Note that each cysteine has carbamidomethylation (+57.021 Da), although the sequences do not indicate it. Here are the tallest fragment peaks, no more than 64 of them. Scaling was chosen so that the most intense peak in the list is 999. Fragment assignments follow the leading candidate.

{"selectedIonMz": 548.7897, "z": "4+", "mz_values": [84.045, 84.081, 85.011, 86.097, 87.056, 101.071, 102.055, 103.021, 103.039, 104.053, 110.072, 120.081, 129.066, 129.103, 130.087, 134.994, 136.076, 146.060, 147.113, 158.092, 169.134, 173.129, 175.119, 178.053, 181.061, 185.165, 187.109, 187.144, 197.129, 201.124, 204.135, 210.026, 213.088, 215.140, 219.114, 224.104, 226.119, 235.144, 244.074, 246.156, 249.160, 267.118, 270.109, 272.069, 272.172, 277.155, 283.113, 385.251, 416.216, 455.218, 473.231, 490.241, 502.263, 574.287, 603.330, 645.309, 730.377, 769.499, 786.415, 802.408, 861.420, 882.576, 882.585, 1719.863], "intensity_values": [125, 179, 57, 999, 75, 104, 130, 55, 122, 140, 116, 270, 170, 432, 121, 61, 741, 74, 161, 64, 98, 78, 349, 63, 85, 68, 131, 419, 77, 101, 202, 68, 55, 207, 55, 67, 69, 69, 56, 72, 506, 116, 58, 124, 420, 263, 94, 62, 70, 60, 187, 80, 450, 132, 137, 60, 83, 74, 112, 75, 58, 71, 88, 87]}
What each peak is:
* 147.113 = y1
* 204.135 = y2
* 416.216 = y4
* 473.231 = y5
* 574.287 = y6
* 1719.863 = y16
* 277.155 = b2
* 129.103 = y1-H2O
* 130.087 = y1-NH3
* 187.109 = y2-NH3
* 455.218 = y5-H2O
* 249.160 = a2
* 270.109 = GPD internal
* 84.045 = imm(E-H2O)
* 84.081 = imm(K-NH3)
* 86.097 = imm(L/I)
* 87.056 = imm(N)
* 101.071 = imm(Q)
* 102.055 = imm(E)
* 110.072 = imm(H)
* 136.076 = imm(Y)
ID: LYVPPADNKHIELQTGPDGK
Match probability: 90%
Molecular formula: C98H154N26O31
Calculated mass: 2191.1273 Da
Mass error: +1.1 ppm
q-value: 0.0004
Protein: Multifunctional protein URA2 (URA2, P07259)
Residues: 206-225
Organism: Saccharomyces cerevisiae
Measured neutral mass: 2191.130 Da
Order not fixed by the main ion series: L1-Y2, V3-P4, P5-Q14, P17-D18

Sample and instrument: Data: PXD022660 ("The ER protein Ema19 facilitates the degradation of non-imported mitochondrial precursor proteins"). The study's record names Chlamydomonas reinhardtii and Saccharomyces cerevisiae. Conditions of this sample: material: cell lysate; medium: full medium with 2% glucose; extract: GFP-Trap co-immunoprecipitation, on-bead tryptic digest. enzyme=trypsin. The instrument used was Q Exactive HF. These are deconvoluted peaks, so an ion of higher charge, the precursor included, can appear at its 1+ m/z.